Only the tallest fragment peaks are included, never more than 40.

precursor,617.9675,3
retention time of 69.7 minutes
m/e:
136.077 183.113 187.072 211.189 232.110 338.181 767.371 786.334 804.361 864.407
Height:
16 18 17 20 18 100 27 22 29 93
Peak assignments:
mz,ion
338.181,y2 +YR
767.371,y6
864.407,y7 +P
804.361,b7
786.334,b7-H2O
187.072,int. GE
136.077,immonium Y
First choice: QVGEEFNLAPNSLDYR, 90%
PTMs: none; Chemical formula: C81H122N22O28; Monoisotopic mass: 1850.8799 Da; Matched intensity: 85%; Backbone bonds with an ion: 4 of 15; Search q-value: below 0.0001; Organism: Streptococcus pneumoniae; Stretches of unproven order: Q1-N7, L8-A9, N11-D14, Y15-R16

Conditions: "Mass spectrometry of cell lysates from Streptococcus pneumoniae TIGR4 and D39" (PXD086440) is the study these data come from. The study covers Streptococcus pneumoniae TIGR4 and Streptococcus pneumoniae D39. Proteolysis was carried out with trypsin. Spectrometer: Q Exactive HF.